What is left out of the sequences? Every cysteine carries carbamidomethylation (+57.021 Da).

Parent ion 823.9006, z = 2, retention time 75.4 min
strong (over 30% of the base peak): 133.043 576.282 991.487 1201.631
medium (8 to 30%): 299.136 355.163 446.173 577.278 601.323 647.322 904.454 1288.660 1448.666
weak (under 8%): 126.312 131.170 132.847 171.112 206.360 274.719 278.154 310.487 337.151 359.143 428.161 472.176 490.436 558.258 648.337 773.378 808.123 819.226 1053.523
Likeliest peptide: TPCSPLSGSLAPSNMK
Reliability: 99%
Error: +3.8 ppm
Bonds covered: 8 of 15
Taxon: Mus musculus
Explained peaks: 133.04 imm. C(cam), 171.11 a2, 278.15 y2, 299.14 internal-PSN, 359.14 b3, 428.16 b4-H2O, 446.17 b4, 576.28 y5, 601.32 y12^2, 647.32 y6, 773.38 y15^2, 904.45 y9, 991.49 y10, 1053.52 b11-H2O, 1201.63 y12, 1288.66 y13

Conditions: Origin (species): Mus musculus. Protease: trypsin. Spectra were acquired by HCD fragmentation; the instrument was Q Exactive.